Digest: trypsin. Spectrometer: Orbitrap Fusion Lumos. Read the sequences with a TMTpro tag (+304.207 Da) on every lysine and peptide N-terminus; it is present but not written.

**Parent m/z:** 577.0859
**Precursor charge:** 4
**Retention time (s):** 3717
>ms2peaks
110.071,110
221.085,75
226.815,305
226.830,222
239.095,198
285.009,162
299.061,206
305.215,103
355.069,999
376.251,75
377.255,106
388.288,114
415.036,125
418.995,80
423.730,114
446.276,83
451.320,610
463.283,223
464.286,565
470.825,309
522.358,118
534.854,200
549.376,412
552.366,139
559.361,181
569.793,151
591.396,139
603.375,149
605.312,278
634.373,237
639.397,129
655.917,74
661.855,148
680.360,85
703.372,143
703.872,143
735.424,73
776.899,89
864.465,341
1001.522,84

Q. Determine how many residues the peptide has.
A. Residues: 12.

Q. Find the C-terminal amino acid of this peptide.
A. Lysine, written K.

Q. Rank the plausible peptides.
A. SIETEMELQGKK [near certain]

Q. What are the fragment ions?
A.
tag ion 305.215
y1 451.320
y3^2 470.825
y4^2 534.854
y5^2 591.396
b3 634.373
y6^2 655.917
b4 735.424
b5 864.465

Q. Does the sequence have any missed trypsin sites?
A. The enzyme failed to cut after K11, giving a count of 1.

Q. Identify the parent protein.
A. Glutathionylspermidine synthase pre-ATP-grasp-like domain-containing protein (Bd3526, Q6MHL5), residues 137 to 148.

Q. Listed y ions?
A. y1, y3, y4, y5 and y6.